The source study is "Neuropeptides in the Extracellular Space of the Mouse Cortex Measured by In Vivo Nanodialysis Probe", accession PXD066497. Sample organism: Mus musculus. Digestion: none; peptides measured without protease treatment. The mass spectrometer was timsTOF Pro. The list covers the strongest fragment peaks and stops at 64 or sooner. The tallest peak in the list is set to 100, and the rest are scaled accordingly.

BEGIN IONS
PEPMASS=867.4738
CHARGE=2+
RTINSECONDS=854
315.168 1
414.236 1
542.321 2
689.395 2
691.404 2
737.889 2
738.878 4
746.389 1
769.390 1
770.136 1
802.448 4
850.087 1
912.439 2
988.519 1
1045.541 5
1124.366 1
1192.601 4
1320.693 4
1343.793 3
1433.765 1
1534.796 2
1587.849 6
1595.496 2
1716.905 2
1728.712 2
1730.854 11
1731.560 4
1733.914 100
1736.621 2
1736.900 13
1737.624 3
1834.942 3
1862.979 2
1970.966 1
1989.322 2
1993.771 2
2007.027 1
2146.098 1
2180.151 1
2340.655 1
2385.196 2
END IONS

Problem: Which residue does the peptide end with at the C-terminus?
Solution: Q (glutamine).

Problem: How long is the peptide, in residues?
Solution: Length: 16 residues.

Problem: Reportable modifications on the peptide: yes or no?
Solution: No.

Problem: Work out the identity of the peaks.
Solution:
mz,ion
802.448,y7
988.519,y9 +AD
1045.541,y10 +G
1192.601,y11 +F
1320.693,y12 +K
1534.796,y14 +DV
315.168,b3 +AKD
414.236,b4 +V
542.321,b5 +K
689.395,b6 +F
737.889,b14^2
1587.849,b15 +L
1733.914,prec

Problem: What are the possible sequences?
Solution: AKDVKFGADARALMLQ [high, 99%]

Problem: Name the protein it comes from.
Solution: 60 kDa heat shock protein, mitochondrial (Hspd1, P63038), residues 27 to 42.